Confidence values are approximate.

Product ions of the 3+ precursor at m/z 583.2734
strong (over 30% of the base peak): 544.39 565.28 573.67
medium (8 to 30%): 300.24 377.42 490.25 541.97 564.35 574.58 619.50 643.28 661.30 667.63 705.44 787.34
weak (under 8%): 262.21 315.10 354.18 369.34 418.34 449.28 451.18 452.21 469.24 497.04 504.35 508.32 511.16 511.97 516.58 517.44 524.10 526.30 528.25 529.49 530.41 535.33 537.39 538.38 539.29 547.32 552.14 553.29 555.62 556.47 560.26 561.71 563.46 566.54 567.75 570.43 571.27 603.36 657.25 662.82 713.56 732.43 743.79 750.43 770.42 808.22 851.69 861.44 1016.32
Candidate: MEVDSVPEELDEISR
Confidence: 90%
Molecular formula: C72H118N18O30S | Theoretical neutral mass: 1746.7982 Da | Mass error: +0.1 ppm | Explained intensity: 27% | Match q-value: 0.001 | Protein match: Chaperone protein ClpB (clpB, Q89YY3) | Residues: 401-415 | Stretches of unproven order: M1-V6, P7-E8, E12-I13
Fragment ions:
  262.21 y2
  504.35 y4
  544.39 y9++
  565.28 b10++
  619.50 y5
  643.28 b6-H2O
  661.30 b6
  732.43 y6
  787.34 b14++
  861.44 y7

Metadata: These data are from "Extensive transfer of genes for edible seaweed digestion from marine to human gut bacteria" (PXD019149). Taxon: Bacteroides thetaiotaomicron. Sample conditions: strain: 3731. The proteins had been digested by trypsin. The instrument used was LTQ Orbitrap Classic. The fragment scans are low resolution (about ±0.5 m/z).